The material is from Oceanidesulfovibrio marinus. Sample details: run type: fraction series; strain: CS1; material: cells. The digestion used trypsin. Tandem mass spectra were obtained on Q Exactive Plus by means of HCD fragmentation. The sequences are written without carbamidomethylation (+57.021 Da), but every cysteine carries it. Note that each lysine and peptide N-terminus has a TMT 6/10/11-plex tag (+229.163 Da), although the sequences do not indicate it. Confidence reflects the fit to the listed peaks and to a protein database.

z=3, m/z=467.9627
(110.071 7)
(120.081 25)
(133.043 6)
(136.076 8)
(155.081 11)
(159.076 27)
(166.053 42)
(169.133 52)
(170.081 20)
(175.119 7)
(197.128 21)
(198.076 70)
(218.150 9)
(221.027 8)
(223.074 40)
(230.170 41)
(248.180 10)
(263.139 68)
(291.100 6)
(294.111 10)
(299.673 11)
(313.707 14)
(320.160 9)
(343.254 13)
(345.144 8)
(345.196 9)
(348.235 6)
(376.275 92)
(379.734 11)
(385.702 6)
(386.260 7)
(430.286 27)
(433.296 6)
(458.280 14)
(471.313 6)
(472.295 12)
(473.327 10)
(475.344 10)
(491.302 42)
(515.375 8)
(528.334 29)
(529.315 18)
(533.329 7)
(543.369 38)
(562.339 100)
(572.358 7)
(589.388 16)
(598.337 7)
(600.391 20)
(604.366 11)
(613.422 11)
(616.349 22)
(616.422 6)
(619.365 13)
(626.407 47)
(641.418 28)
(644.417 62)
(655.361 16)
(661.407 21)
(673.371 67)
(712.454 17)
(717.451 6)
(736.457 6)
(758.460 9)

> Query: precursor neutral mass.
1400.866 Da; that is (m/z − 1.00728) times 3.

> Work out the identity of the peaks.
* 376.28 = y1
* 491.30 = y2
* 562.34 = y3
* 661.41 = y4
* 758.46 = y5
* 379.73 = y5++
* 343.25 = b1
* 430.29 = b2
* 543.37 = b3
* 644.42 = b4
* 626.41 = b4-H2O
* 515.38 = a3
* 616.42 = a4
* 230.17 = whole tag

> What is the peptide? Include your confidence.
LSLTPVADK, secure

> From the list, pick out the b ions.
b1, b2, b3 and b4.

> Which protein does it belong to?
histidine kinase (DQK91_09885, A0A6P1ZHZ1), residues 381 to 389 (shared; other genes: 1).